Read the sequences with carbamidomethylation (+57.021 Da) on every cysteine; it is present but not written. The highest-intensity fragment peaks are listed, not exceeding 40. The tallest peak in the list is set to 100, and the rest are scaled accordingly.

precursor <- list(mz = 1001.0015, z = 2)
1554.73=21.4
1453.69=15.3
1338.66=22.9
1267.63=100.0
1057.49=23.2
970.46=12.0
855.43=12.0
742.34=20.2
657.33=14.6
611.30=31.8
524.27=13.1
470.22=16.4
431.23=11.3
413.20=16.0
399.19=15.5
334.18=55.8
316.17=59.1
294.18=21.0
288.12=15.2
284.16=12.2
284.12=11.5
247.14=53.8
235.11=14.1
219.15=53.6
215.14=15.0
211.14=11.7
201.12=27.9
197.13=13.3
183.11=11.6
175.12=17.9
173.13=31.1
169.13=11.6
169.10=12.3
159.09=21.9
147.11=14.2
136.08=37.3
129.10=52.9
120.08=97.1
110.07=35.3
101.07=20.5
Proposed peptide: VFSLTDAPLSDLMSTEFK
Assignment confidence: 0.99
Other contenders: n/a
Modified residues: none
Elemental formula: C90H141N19O30S
Theoretical neutral mass: 1999.9812 Da
Mass error: +3.6 ppm
Bond coverage: 14 of 17
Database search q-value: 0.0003
Marked peaks: y11 (1267.63) | imm(F) (120.08) | b3-H2O (316.17) | b3 (334.18) | b2 (247.14) | a2 (219.15) | y1-H2O (129.10) | y5 (611.30) | internal-SL-CO (173.13) | internal-SL (201.12) | y9 (1057.49) | y12 (1338.66) | y14 (1554.73) | y2 (294.18) | y6 (742.34) | internal-PLSD (413.20) | y13 (1453.69) | internal-TDA (288.12) | internal-LT (215.14) | internal-PLSDLM (657.33) | y1 (147.11) | internal-FS (235.11) | internal-LT-H2O (197.13) | y4 (524.27) | internal-AP (169.10) | y7 (855.43) | y8 (970.46) | internal-PL (211.14) | internal-SL-H2O (183.11) | internal-DAP (284.12)

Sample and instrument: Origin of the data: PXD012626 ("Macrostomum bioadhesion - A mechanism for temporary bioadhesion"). Organism(s): Macrostomum lignano. Proteins were proteolysed with trypsin. MS2 spectra: HCD, acquired on Q Exactive.